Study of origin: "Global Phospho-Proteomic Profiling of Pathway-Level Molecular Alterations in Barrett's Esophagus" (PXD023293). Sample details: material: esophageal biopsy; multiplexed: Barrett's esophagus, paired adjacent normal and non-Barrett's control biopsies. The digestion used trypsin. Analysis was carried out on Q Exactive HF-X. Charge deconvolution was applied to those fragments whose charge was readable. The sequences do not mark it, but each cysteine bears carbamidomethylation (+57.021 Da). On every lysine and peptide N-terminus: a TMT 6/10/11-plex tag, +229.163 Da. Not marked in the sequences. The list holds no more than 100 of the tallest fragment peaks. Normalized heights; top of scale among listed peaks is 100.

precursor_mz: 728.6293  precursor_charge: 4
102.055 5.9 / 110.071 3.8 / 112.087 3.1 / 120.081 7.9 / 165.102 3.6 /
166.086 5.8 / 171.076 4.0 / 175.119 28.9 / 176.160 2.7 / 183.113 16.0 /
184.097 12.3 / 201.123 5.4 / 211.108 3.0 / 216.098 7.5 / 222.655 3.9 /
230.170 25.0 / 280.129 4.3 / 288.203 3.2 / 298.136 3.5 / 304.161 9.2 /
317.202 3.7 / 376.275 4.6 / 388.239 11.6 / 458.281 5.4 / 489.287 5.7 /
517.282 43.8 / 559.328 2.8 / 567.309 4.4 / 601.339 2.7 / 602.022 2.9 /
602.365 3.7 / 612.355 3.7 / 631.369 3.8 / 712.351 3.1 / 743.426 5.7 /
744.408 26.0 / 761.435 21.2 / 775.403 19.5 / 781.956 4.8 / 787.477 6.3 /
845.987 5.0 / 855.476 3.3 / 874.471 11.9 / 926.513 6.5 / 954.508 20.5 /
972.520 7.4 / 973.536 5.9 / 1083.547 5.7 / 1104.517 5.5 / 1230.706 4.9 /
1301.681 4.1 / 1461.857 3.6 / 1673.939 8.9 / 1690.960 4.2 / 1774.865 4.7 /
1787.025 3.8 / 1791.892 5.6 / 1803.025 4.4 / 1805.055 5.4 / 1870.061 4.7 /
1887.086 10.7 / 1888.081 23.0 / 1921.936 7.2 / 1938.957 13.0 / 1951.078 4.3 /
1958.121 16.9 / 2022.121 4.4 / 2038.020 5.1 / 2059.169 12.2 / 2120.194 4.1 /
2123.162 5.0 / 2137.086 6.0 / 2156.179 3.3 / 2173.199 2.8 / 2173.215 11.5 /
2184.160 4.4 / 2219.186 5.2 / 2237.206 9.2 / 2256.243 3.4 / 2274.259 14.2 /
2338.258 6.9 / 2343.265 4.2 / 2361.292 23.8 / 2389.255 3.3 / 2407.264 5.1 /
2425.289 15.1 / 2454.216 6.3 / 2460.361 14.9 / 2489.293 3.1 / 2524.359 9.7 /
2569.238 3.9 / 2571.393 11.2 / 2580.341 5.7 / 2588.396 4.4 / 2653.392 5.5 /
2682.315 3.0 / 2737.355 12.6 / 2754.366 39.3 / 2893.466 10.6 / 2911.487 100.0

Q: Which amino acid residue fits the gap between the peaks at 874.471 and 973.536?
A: Measured gap 99.065 versus residue mass 99.068: a match to valine (V).

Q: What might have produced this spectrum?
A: LDTSEVVFNSKEQGSWGREER
Confidence: confident
Runners-up: none in contention

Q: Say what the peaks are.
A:
175.12 y1
304.16 y2
1104.52 y9
1791.89 y13
1938.96 y14
2038.02 y15
2137.09 y16
2454.22 y19
2569.24 y20
458.28 b2
559.33 b3
775.40 b5
874.47 b6
973.54 b7
2737.36 b20
1774.87 y13-NH3
1921.94 y14-NH3
2911.49 precursor
102.06 immonium E
112.09 immonium R-NH3
120.08 immonium F
230.17 intact tag